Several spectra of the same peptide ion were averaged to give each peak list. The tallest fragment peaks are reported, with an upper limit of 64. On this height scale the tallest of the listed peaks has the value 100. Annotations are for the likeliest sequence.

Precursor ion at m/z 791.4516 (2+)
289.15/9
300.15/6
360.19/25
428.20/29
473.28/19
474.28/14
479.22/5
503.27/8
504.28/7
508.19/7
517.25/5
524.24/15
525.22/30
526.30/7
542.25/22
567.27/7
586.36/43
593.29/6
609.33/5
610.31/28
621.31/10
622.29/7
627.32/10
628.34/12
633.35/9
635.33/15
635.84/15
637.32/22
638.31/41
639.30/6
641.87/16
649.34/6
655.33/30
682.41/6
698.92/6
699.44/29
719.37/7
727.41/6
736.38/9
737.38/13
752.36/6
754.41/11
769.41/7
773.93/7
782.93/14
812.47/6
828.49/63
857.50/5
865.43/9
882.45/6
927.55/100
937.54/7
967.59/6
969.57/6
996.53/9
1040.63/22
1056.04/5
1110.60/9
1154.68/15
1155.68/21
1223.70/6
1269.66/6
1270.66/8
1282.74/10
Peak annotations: 927.55 y8; 828.49 y7; 586.36 y5; 638.31 b6-NH3; 655.33 b6; 525.22 b5-NH3; 428.20 b4; 699.44 y6; 360.19 y3; 637.32 b6-H2O; 542.25 b5; 1040.63 y9; 1155.68 y10 isotope; 473.28 y4; 641.87 y11 2+; 1154.68 y10; 524.24 b5-H2O; 782.93 precursor-NH3 2+; 737.38 b7-NH3; 754.41 b7; 1282.74 y11; 736.38 b7-H2O; 865.43 b8-H2O; 289.15 y2; 996.53 b9; 633.35 y11-NH3 2+; 639.30 b6-NH3 isotope; 300.15 b3; 682.41 y6-NH3
Ranked matches:
* EGIQNIVEIIIANR (confidence 0.99)
PTMs: none
Calculated mass: 1580.8886 Da
Share of listed intensity explained: 70%
Bonds covered: 10 of 13

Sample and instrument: Sample from Zea mays. The spectra were recorded with CID fragmentation.